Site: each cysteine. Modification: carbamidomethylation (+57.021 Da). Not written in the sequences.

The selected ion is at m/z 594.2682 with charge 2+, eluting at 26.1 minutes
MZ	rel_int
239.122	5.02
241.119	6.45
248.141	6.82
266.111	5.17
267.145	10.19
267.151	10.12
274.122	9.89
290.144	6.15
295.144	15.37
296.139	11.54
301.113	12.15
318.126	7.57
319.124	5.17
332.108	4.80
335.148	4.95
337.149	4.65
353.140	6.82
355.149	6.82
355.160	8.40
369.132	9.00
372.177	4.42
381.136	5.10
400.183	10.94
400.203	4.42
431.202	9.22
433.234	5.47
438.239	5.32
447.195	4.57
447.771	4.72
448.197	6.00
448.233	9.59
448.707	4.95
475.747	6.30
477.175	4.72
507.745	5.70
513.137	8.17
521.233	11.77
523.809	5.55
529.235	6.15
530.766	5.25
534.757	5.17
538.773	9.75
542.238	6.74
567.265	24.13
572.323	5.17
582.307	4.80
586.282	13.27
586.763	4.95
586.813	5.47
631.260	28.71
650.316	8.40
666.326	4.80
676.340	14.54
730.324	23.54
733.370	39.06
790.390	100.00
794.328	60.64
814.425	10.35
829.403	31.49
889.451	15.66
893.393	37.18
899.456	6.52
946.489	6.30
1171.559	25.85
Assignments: 290.144 is y2 +DR | 631.260 is y5 +GM[Oxidation]H | 794.328 is y6 +Y | 893.393 is y7 +V | 447.195 is y7^2 | 295.144 is b2 +FF | 567.265 is y5-CH4SO | 730.324 is y6-CH4SO | 267.151 is a2
Likeliest peptide: FFVYGM[Oxidation]HDR [99%]
Modified residues: oxidation on M6 | Theoretical neutral mass: 1186.5230 Da | Intensity explained: 27% | Bonds covered: 4 of 8 | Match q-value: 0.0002 | Taxon: Caulobacter vibrioides | Measured neutral mass: 1186.522 Da | Order not shown by the fragments: G5-H7, D8-R9

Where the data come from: organism=Caulobacter vibrioides NA1000. Experimental condition: strain: NA1000; material: whole cells. The peptides result from digestion with trypsin. Tandem mass spectra were obtained on timsTOF Pro.